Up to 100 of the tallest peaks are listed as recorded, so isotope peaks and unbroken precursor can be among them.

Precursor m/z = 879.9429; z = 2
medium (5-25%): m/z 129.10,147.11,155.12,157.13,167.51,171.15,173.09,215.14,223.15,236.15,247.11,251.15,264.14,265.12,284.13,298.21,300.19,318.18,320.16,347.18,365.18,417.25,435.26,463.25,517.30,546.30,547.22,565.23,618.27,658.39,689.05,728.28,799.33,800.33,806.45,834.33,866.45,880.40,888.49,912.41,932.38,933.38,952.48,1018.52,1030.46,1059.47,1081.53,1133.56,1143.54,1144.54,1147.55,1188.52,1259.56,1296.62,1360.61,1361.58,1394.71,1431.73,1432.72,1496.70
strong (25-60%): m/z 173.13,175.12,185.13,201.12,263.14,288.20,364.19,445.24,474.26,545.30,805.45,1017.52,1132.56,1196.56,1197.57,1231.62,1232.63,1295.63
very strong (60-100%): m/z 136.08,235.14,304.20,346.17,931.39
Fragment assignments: 147.11 (y1), 565.23 (y4), 728.28 (y5), 799.33 (y6), 912.41 (y7), 1059.47 (y8), 1188.52 (y9), 1259.56 (y10), 1360.61 (y11), 185.13 (b2), 298.21 (b3), 129.10 (y1-H2O), 547.22 (y4-H2O), 157.13 (a2), 136.08 (imm. Y), 800.33 (y6 isotope)
Proposed sequence: LALTTAEFLAYQC(cm)EK
Conf.: strong, 90%
Modifications: carboxymethylation on C13
Calculated monoisotopic mass: 1757.8546 Da
Precursor error: +9.5 ppm
Share of listed intensity explained: 16%
Backbone bonds with an ion: 11 of 14
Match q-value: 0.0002
Observed mass: 1757.871 Da
Further peaks fit a co-eluting peptide: VYTVVDEM(ox)FLAGEIR (2+, m/z 879.44): 175.12 (y1), 263.14 (b2), 288.20 (y2), 364.19 (b3), 463.25 (b4), 474.26 (y4), 545.30 (y5), 658.39 (y6), 805.45 (y7), 952.48 (y8), 1081.53 (y9), 1196.56 (y10)

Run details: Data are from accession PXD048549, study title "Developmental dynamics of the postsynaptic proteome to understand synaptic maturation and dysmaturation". Species in the dataset: Callithrix jacchus and Mus musculus. The sample: health: normal; time: adult; extract: postsynaptic density fraction. Enzymatic digestion was performed using trypsin. Setup: Q Exactive HF-X, HCD.